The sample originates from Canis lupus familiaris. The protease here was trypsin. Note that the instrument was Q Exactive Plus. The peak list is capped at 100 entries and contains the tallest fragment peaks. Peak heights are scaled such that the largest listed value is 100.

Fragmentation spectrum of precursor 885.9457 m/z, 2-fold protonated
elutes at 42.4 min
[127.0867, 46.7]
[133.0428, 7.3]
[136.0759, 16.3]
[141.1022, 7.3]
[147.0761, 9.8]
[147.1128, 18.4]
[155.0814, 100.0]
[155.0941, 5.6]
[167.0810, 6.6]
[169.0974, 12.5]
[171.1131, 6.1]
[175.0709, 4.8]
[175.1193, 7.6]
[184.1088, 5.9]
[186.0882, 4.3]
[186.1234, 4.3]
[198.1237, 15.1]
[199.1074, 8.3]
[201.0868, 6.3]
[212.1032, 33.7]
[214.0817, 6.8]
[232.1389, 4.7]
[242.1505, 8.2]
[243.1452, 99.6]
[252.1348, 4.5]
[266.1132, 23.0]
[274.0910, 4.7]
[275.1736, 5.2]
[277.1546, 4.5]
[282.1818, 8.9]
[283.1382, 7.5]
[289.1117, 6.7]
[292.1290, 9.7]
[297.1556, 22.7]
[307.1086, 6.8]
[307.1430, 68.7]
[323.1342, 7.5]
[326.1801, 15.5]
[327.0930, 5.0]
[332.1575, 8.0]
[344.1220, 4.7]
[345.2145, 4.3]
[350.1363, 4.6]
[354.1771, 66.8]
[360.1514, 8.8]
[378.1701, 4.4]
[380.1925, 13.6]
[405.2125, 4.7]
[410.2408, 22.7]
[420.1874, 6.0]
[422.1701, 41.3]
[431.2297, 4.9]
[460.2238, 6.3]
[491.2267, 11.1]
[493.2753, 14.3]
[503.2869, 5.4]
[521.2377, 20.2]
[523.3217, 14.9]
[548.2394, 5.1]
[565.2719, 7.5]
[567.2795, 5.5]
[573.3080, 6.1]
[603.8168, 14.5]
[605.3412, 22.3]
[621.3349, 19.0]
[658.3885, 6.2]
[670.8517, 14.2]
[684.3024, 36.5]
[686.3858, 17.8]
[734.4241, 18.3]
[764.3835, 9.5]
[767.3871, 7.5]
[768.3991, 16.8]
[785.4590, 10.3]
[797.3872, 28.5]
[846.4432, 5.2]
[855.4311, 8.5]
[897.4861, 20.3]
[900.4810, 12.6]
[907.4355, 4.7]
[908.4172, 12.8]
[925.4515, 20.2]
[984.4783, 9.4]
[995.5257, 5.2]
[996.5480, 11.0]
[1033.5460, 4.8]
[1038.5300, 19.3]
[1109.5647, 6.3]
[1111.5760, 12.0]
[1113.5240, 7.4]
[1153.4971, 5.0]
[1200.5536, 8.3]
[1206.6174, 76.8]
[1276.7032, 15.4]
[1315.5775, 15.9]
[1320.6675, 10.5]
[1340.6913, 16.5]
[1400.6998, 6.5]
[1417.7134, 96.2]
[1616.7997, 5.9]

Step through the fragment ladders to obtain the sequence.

With m/z 885.9457 and charge 2+, the precursor has a neutral mass of 1769.877 Da.

y ladder as read from the C-terminus, with water plus a proton (19.018) as the base:
y1 147.1128: +128.0950 = K
y2 307.1430: +160.0302 = C(+57.02)
y3 422.1701: +115.0271 = D
y4 521.2377: +99.0676 = V
y5 684.3024: +163.0647 = Y
y6 797.3872: +113.0848 = L/I
y7 925.4515: +128.0643 = Q
y8 1038.5300: +113.0785 = L/I
y9 1109.5647: +71.0347 = A
y10 1206.6174: +97.0527 = P
y11 1320.6675: +114.0501 = N
y12 1417.7134: +97.0459 = P
y14 1616.7997: +199.0863 = a mass that would fit A + Q
The whole peptide (MH+) lies 154.08 above the last y ion, matching a mass that would fit G + P

The b ladder begins at 1.007 (a proton) and is read from the N-terminus:
b2 155.0814: +154.0741 = a mass that would fit G + P
b4 354.1771: +199.0957 = a mass that would fit A + Q
b6 565.2719: +211.0948 = a mass that would fit N + P
b? 846.4432: +281.1713 = an unread stretch

From these steps alone: {154.0741}{199.0957}PNPALQLYVDC[Carbamidomethyl]K. L = Leu or Ile.

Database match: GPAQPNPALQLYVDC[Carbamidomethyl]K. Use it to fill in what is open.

154.0741 = GP (calculated 154.074)
199.0957 = AQ (calculated 199.096)
Peptide mass: 1769.877 Da (calculated).

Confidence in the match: near certain, 99%
Fragment assignments: 155.0814 (b2); 1417.7134 (y12); 1206.6174 (y10); 307.1430 (y2); 354.1771 (b4); 127.0867 (a2); 422.1701 (y3); 684.3024 (y5); 212.1032 (PN internal); 797.3872 (y6); 297.1556 (PAQ internal); 410.2408 (PALQ internal); 925.4515 (y7); 521.2377 (y4); 1038.5300 (y8); 621.3349 (PNPALQ internal); 147.1128 (y1); 686.3858 (PALQLY internal); 136.0759 (Y immonium); 326.1801 (a4); 198.1237 (a3); 523.3217 (PALQL internal); 603.8168 (y10++); 493.2753 (PNPAL internal); 380.1925 (PNPA internal); 908.4172 (y7-NH3); 169.0974 (PA internal); 1320.6675 (y11); 764.3835 (y13-H2O++); 282.1818 (PAL internal); 242.1505 (LQ internal); 565.2719 (b6); 283.1382 (NPA internal); 141.1022 (PA-CO internal); 133.0428 (C(cam) immonium); 1109.5647 (y9); 1616.7997 (y14); 184.1088 (PN-CO internal); 846.4432 (b9); 907.4355 (y7-H2O); 405.2125 (QLY internal); 277.1546 (LY internal)